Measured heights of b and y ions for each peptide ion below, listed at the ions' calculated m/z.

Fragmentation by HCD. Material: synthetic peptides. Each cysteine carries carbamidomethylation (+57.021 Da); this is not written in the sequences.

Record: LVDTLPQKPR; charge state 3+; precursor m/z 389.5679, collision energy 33
m/z 625.38 (I 100) (y5)
m/z 313.19 (I 44) (y5^2)
m/z 528.33 (I 10) (y4)
m/z 272.17 (I 8) (y2)
m/z 400.27 (I 8) (y3)
m/z 477.77 (I 7) (y8^2)
m/z 738.46 (I 7) (y6)
m/z 369.73 (I 6) (y6^2)
m/z 213.16 (I 5) (b2)
m/z 839.51 (I 5) (y7)
m/z 175.12 (I 4) (y1)
m/z 954.54 (I 3) (y8)
m/z 420.26 (I 2) (y7^2)
m/z 527.31 (I 2) (y9^2)

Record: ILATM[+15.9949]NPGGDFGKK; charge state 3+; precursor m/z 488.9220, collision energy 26
m/z 919.46 (I 100) (y9)
m/z 460.24 (I 58) (y9^2)
m/z 227.18 (I 43) (b2)
m/z 676.34 (I 38) (y13^2)
m/z 619.80 (I 37) (y12^2)
m/z 546.30 (I 29) (b5)
m/z 533.75 (I 24) (y10^2)
m/z 708.37 (I 13) (y7)
m/z 584.28 (I 11) (y11^2)
m/z 805.42 (I 8) (y8)
m/z 147.11 (I 6) (y1)
m/z 298.21 (I 6) (b3)
m/z 399.26 (I 5) (b4)
m/z 354.69 (I 4) (y7^2)
m/z 651.35 (I 4) (y6)
m/z 757.39 (I 2) (b7)
m/z 1066.50 (I 2) (y10)

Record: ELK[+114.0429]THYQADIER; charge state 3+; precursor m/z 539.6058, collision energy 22
m/z 687.84 (I 100) (y10^2)
m/z 566.77 (I 62) (y9^2)
m/z 603.31 (I 28) (y5)
m/z 447.72 (I 16) (y7^2)
m/z 731.37 (I 15) (y6)
m/z 485.27 (I 12) (b3)
m/z 516.25 (I 11) (y8^2)
m/z 532.27 (I 11) (y4)
m/z 243.13 (I 9) (b2)
m/z 417.25 (I 9) (y3)
m/z 894.43 (I 8) (y7)
m/z 744.38 (I 7) (y11^2)
m/z 175.12 (I 4) (y1)
m/z 723.38 (I 4) (b5)
m/z 443.72 (I 3) (b6^2)
m/z 507.75 (I 3) (b7^2)
m/z 366.19 (I 2) (y6^2)
m/z 543.27 (I 2) (b8^2)
m/z 600.79 (I 2) (b9^2)
m/z 721.85 (I 2) (b11^2)

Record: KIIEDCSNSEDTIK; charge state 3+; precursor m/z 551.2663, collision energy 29
m/z 692.35 (I 100) (y6)
m/z 806.39 (I 58) (y7)
m/z 599.34 (I 55) (b5)
m/z 476.27 (I 38) (y4)
m/z 605.31 (I 38) (y5)
m/z 355.27 (I 34) (b3)
m/z 893.42 (I 34) (y8)
m/z 147.11 (I 33) (y1)
m/z 759.37 (I 27) (b6)
m/z 484.31 (I 23) (b4)
m/z 361.24 (I 18) (y3)
m/z 242.19 (I 15) (b2)
m/z 260.20 (I 13) (y2)
m/z 846.40 (I 13) (b7)
m/z 524.24 (I 7) (b9^2)
m/z 960.45 (I 7) (b8)
m/z 346.68 (I 6) (y6^2)
m/z 300.17 (I 5) (b5^2)
m/z 403.70 (I 5) (y7^2)
m/z 527.23 (I 5) (y9^2)
m/z 380.19 (I 2) (b6^2)
m/z 242.66 (I 1) (b4^2)

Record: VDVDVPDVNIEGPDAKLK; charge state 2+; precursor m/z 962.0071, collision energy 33
m/z 429.20 (I 100) (b4)
m/z 1395.75 (I 85) (y13)
m/z 215.10 (I 50) (b2)
m/z 728.43 (I 38) (y7)
m/z 698.38 (I 34) (y13^2)
m/z 314.17 (I 28) (b3)
m/z 1084.60 (I 20) (y10)
m/z 857.47 (I 19) (y8)
m/z 528.27 (I 13) (b5)
m/z 1183.67 (I 11) (y11)
m/z 147.11 (I 9) (y1)
m/z 671.41 (I 6) (y6)
m/z 747.91 (I 6) (y14^2)
m/z 459.33 (I 5) (y4)
m/z 953.46 (I 4) (b9)
m/z 970.56 (I 4) (y9)
m/z 1298.70 (I 4) (y12)
m/z 260.20 (I 3) (y2)

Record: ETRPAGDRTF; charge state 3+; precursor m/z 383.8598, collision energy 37
m/z 595.28 (I 100) (y5)
m/z 423.24 (I 46) (y3)
m/z 666.32 (I 42) (y6)
m/z 538.26 (I 29) (y4)
m/z 166.09 (I 21) (y1)
m/z 267.13 (I 12) (y2)
m/z 510.76 (I 12) (y9^2)
m/z 763.37 (I 12) (y7)
m/z 387.20 (I 8) (b3)
m/z 460.24 (I 8) (y8^2)